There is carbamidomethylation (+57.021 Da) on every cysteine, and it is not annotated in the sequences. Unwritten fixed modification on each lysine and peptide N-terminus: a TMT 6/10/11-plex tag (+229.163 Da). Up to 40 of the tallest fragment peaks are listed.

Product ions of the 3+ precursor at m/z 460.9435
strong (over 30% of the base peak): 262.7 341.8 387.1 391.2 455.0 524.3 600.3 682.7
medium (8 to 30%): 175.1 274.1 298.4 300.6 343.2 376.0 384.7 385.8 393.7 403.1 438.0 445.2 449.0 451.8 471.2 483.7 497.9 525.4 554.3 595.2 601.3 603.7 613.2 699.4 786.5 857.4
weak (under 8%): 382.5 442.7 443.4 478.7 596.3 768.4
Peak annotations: 175.1 (y1) | 274.1 (y2) | 387.1 (y3) | 524.3 (y4) | 262.7 (y4(2+)) | 341.8 (y6(2+)) | 391.2 (y7(2+)) | 343.2 (b1) | 471.2 (b2) | 600.3 (b3) | 699.4 (b4) | 393.7 (b5(2+)) | 857.4 (b6) | 497.9 (b7(2+)) | 554.3 (b8(2+)) | 603.7 (b9(2+)) | 768.4 (b5-H2O) | 384.7 (b5-H2O(2+)) | 443.4 (a2) | 455.0 (parent-H2O(3+)) | 525.4 (y4 13C) | 601.3 (b3 13C)
Potential peptides:
#1 LQEVSAHLVR, 99%
Mods: only the fixed ones
Elemental formula: C58[13C]4H106N17[15N]O17
Theoretical neutral mass: 1379.8088 Da
Precursor error: -0.1 ppm
Bonds covered: 9 of 9
Species: Mus musculus
Measured neutral mass: 1379.809 Da
Order taken from the database: none

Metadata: Species in the dataset: Homo sapiens and Mus musculus. Experimental condition: material: hippocampus; tmt channels: Ubqln2 knockout and wild type littermates mixed; method: TMT10-plex SPS-MS3, Orbitrap Fusion; fraction: 11. enzyme=trypsin. Precursors were fragmented using CID. MS2 resolution: low (0.5 m/z tolerance).